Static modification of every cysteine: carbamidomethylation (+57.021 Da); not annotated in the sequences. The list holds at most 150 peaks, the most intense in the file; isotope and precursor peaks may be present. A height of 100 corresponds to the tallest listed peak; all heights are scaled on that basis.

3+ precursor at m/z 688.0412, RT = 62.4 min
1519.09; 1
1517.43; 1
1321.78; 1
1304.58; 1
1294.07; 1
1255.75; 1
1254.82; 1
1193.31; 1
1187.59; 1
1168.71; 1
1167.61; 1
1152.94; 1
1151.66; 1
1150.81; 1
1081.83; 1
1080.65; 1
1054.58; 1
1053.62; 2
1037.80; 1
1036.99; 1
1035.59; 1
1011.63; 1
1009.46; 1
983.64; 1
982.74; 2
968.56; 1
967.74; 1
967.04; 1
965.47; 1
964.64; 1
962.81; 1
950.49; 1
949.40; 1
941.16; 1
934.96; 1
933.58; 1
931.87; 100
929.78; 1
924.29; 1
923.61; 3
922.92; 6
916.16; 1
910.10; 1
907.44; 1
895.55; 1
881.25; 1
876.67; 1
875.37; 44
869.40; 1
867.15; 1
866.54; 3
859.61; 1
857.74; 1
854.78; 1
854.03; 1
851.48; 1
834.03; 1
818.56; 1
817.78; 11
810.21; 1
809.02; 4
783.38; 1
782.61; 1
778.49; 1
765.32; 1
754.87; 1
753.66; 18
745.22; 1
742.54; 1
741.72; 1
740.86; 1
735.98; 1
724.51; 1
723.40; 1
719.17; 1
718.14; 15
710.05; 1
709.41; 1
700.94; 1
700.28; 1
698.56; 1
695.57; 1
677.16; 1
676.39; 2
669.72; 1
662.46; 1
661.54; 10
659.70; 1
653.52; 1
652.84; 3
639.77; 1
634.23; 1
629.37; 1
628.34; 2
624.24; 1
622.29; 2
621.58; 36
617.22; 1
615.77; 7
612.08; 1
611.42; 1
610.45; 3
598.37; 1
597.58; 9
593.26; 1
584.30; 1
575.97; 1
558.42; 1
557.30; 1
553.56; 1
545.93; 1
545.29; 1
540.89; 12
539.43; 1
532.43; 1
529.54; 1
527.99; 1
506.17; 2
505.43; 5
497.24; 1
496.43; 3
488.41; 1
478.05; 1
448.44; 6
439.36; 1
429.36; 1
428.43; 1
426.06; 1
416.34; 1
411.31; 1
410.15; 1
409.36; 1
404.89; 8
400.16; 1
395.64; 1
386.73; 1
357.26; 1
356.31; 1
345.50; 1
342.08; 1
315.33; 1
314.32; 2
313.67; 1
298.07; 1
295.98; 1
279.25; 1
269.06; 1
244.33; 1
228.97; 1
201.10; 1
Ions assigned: y8^2 at 404.89; y9^2 +S at 448.44; y10^2 +N at 505.43; y11^2 +A at 540.89; y12^2 +L at 597.58; y13^2 +Q at 661.54; y14^2 +L at 718.14; y15^2 +A at 753.66; y16^2 +Q at 817.78; y17^2 +D at 875.37; y18^2 +I at 931.87; y18^3 at 621.58; b6 at 628.34; b10 at 1053.62; b13^2 +NSP at 676.39; y10-H2O^2 at 496.43; b6-H2O at 610.45; b6-H2O iso1 at 611.42; b6 iso1 at 629.37; b10 iso1 at 1054.58
Proposed sequence: SIIDQALQLANSPSAHALGR (confident)
Modifications: none | Monoisotopic mass: 2061.0967 Da | Backbone bonds with an ion: 12 of 19 | Observed mass: 2061.102 Da | Stretches of unproven order: S1-I2, S14-R20

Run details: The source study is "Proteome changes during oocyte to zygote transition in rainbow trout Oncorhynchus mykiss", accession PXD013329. The sample under study is from Oncorhynchus mykiss. Conditions of this sample: material: egg; extract: 1% SDS lysate, in-gel trypsin digest. The digest was prepared with trypsin. The instrument in this experiment was LTQ Orbitrap Elite; ions were fragmented by CID. Expect fragment mass errors of up to 0.5 m/z.